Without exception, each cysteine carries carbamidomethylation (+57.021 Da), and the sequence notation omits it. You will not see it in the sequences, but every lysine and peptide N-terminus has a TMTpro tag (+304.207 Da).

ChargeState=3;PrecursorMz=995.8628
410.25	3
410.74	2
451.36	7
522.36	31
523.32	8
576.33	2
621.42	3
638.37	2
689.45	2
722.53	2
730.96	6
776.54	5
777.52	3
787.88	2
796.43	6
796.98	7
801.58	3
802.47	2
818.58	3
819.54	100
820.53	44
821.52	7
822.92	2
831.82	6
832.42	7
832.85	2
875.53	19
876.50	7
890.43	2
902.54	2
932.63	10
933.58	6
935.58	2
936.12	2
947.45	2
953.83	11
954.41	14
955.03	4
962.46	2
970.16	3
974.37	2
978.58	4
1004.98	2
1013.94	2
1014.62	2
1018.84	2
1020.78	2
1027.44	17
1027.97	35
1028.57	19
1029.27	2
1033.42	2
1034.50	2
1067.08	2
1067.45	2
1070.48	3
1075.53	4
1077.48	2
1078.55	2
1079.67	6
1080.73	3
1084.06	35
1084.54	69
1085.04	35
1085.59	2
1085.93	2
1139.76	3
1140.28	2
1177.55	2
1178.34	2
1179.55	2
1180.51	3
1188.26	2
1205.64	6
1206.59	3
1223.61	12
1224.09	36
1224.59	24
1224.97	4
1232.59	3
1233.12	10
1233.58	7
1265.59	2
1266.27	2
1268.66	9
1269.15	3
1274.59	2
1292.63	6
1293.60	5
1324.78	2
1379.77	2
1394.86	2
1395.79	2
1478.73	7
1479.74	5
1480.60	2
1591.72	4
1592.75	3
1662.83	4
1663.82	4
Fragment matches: 410.25 [y5^2], 451.36 [y1], 522.36 [y2], 523.32 [y2 isotope], 621.42 [y3], 776.54 [b5], 777.52 [b5 isotope], 796.43 [b12^2], 801.58 [y5-18], 802.47 [y5-18 isotope], 819.54 [y5], 820.53 [y5 isotope], 875.53 [b6], 876.50 [b6 isotope], 932.63 [y6], 933.58 [y6 isotope], 954.41 [b15^2], 962.46 [b7], 1027.97 [b16^2], 1079.67 [y7], 1080.73 [y7 isotope], 1084.06 [b17^2], 1205.64 [b9], 1206.59 [b9 isotope], 1224.09 [b20-18^2], 1232.59 [b20^2], 1292.63 [b10], 1293.60 [b10 isotope], 1478.73 [b11], 1479.74 [b11 isotope], 1591.72 [b12], 1592.75 [b12 isotope], 1662.83 [b13], 1663.82 [b13 isotope]
Possible identities:
- N[Deamidated]AADVVSDQSWLADEFIPTVAK	90%
Mods: deamidation on N1 | Molecular formula: C122[13C]14H211N27[15N]4O43 | Mass error: +1.3 ppm | Backbone bonds with an ion: 14 of 21 | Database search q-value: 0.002 | Stretches of unproven order: N1-V5, D8-Q9, D14-E15, P18-T19

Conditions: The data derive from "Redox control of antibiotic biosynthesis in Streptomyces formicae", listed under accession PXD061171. The biological source of the sample is Streptomyces formicae. Conditions of this sample: material: whole-cell biomass; medium: SFM agar; time: 5 days growth. enzyme=trypsin. Which instrument and fragmentation? Orbitrap Eclipse and CID. Fragment masses are of low resolution, good to about 0.5 m/z.